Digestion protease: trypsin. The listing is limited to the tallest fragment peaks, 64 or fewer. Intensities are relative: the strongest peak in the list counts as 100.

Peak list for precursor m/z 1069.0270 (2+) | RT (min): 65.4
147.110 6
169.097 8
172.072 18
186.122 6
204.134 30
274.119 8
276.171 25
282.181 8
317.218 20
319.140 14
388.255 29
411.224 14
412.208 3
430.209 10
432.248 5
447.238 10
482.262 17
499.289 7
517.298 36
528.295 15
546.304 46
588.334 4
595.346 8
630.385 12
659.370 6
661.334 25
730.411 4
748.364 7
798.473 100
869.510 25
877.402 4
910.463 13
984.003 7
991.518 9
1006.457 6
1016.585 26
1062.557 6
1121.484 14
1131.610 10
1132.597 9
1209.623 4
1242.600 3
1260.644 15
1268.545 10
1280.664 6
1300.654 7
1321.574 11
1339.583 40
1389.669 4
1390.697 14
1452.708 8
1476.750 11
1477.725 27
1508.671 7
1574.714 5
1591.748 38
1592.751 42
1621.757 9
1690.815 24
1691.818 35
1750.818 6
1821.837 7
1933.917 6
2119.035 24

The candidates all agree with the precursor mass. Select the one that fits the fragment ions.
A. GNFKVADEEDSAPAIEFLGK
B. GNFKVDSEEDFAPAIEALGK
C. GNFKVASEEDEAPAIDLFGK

B, which is GNFKVDSEEDFAPAIEALGK. b and y ions matched: 10 for A, 25 for B and 9 for C.

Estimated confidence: 99%
Peak assignments: 147.110 [y1], 204.134 [y2], 317.218 [y3], 388.255 [y4], 517.298 [y5], 630.385 [y6], 798.473 [y8], 869.510 [y9], 1016.585 [y10], 1131.610 [y11], 1260.644 [y12], 1591.748 [y15], 1690.815 [y16], 172.072 [b2], 319.140 [b3], 447.238 [b4], 546.304 [b5], 661.334 [b6], 748.364 [b7], 877.402 [b8], 1006.457 [b9], 1121.484 [b10], 1268.545 [b11], 1339.583 [b12], 1933.917 [b18], 186.122 [y2-H2O], 499.289 [y5-H2O], 1574.714 [y15-NH3], 430.209 [b4-NH3], 528.295 [b5-H2O], 1321.574 [b12-H2O], 169.097 [int(AP)], 276.171 [int(FK)], 282.181 [int(PAI)], 411.224 [int(PAIE)], 482.262 [int(PAIEA)], 595.346 [int(PAIEAL)], 1592.751 [y15 M+1], 1691.818 [y16 M+1]